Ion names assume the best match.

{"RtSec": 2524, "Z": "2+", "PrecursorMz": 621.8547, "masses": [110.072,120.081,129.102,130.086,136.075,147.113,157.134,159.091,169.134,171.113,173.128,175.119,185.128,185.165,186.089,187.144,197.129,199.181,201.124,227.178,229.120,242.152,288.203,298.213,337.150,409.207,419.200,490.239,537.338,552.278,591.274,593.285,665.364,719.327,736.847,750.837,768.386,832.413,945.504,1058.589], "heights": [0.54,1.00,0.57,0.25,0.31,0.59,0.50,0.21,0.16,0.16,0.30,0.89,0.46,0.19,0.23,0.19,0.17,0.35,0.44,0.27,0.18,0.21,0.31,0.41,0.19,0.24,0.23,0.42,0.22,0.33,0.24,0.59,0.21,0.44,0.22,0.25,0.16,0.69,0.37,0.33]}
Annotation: a2 = 157.13, y1 = 175.12, b2 = 185.13, b3 = 298.21, y5 = 591.27, y6 = 719.33, y7 = 832.41, y8 = 945.50, y9 = 1058.59
ID: AILLLQTAEDR (99%)
Modifications: none
Theoretical neutral mass: 1241.6980 Da
Mass error: -2.5 ppm
Matched intensity: 31%
Backbone bonds with an ion: 6 of 10
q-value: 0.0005
Organism: Bos taurus

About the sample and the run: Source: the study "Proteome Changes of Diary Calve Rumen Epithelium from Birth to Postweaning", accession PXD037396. The material is from Bos taurus. Sample details: strain: Holstein; material: rumen epithelium. Enzymatic digestion was performed using trypsin. Spectra from Q Exactive HF, fragmentation method HCD.